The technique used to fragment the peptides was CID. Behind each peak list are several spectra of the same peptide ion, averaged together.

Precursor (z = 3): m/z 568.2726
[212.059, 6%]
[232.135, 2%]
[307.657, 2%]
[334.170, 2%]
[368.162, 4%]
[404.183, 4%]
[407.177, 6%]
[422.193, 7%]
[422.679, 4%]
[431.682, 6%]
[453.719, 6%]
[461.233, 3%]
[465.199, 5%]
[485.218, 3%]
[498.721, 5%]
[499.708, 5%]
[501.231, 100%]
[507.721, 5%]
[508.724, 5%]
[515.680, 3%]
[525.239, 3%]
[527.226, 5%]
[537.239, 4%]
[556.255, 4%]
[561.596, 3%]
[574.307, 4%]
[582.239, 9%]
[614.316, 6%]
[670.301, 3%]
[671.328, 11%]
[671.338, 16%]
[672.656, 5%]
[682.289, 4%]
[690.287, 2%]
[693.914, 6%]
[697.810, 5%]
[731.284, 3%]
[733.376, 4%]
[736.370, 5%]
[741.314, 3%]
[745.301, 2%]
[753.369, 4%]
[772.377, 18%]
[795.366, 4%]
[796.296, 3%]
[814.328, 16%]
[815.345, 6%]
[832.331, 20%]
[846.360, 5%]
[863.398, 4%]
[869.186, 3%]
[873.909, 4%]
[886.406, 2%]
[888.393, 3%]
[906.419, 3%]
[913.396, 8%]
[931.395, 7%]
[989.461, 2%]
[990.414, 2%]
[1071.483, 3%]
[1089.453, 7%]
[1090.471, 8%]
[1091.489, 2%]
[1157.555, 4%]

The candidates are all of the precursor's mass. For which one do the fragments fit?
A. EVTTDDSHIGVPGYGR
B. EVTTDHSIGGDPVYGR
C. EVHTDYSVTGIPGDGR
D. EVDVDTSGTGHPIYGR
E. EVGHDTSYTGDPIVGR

Answer: C
Ion matches (b and y): 3 for A, 2 for B, 12 for C, 1 for D and 2 for E.

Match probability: 0.99
Assigned peaks: y2 = 232.135; y6^2+ = 307.657; y4 = 404.183; y5 = 501.231; b9-18^2+ = 507.721; y15^3+ = 525.239; b5 = 582.239; y6 = 614.316; y7 = 671.338; b6 = 745.301; y8 = 772.377; b7-18 = 814.328; b7 = 832.331; b8-18 = 913.396; b8 = 931.395; b10 = 1089.453; b10 iso1 = 1090.471; b10 iso2 = 1091.489